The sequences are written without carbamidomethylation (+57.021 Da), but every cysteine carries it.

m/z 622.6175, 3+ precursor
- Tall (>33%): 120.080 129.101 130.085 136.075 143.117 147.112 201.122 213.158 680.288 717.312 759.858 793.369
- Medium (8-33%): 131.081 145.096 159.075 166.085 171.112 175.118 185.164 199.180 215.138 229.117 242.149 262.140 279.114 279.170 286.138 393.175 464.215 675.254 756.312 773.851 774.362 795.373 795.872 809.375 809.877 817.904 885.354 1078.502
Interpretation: SANSDAEIGDIISEAMDK (prob. 99%)
Modified residues: none | Elemental formula: C75H124N20O33S | Calculated mass: 1864.8360 Da | Error: -2.9 ppm | Matched intensity: 37% | Backbone bonds with an ion: 9 of 17 | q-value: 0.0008 | Cleavage: one end was not made by the enzyme
Peak identities: 680.288 [y6], 147.112 [y1], 129.101 [y1-H2O], 793.369 [y7], 130.085 [y1-NH3], 262.140 [y2], 131.081 [a2], 464.215 [y4], 1078.502 [y10], 675.254 [b7], 159.075 [b2], 286.138 [IGD internal], 393.175 [y3]

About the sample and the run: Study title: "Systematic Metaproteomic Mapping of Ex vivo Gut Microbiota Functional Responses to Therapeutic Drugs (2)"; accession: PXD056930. Conditions of this sample: organism: human gut metagenome; material: feces (ex vivo cultured gut microbiota). Proteolysis: trypsin. The spectra come from Orbitrap Exploris 480, and fragmentation was by HCD.